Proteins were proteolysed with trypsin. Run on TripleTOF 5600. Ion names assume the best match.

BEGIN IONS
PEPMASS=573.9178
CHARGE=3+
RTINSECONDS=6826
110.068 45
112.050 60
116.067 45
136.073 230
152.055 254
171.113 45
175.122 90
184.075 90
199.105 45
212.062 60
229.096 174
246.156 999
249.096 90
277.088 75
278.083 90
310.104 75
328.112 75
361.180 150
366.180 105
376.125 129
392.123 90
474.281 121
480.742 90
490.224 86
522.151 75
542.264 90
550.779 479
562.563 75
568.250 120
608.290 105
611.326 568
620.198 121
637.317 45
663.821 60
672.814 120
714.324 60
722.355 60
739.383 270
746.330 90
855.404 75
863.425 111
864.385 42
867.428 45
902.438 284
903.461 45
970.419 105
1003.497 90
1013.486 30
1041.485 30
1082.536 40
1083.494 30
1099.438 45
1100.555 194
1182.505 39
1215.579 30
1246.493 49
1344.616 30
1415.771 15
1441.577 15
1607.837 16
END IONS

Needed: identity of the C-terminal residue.
Residue: arginine (R).

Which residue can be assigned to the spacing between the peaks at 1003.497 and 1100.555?
A gap of 97.058 fits proline (P), residue mass 97.053.

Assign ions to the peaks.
{"175.122": "y1 +R", "246.156": "y2 +A", "361.180": "y3 +D", "611.326": "y5 +HI", "739.383": "y6 +Q", "902.438": "y7 +Y", "1003.497": "y8 +T", "1100.555": "y9 +P", "550.779": "y9++", "1215.579": "y10 +D", "608.290": "y10++", "1344.616": "y11 +E", "672.814": "y11++", "746.330": "y12++ +M[Oxidation]", "229.096": "b2 +NN", "376.125": "b3 +M[Oxidation]", "620.198": "b5 +ED", "1246.493": "b10", "722.355": "y6-NH3", "1082.536": "y9-H2O", "542.264": "y9-NH3++", "212.062": "b2-NH3", "568.250": "prec-NH3+++", "277.088": "M[Oxidation]E internal", "366.180": "HID internal", "136.073": "immonium Y"}

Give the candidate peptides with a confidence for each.
NNM[Oxidation]EDPTYQHIDAR
Estimated probability: 99%

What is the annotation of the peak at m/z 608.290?
The peak at m/z 608.290 belongs to y10++, i.e. the last 10 residues (DPTYQHIDAR), charge 2+.

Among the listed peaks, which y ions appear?
y1, y2, y3, y5, y6, y7, y8, y9, y10, y11 and y12.

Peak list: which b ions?
b2, b3, b5 and b10.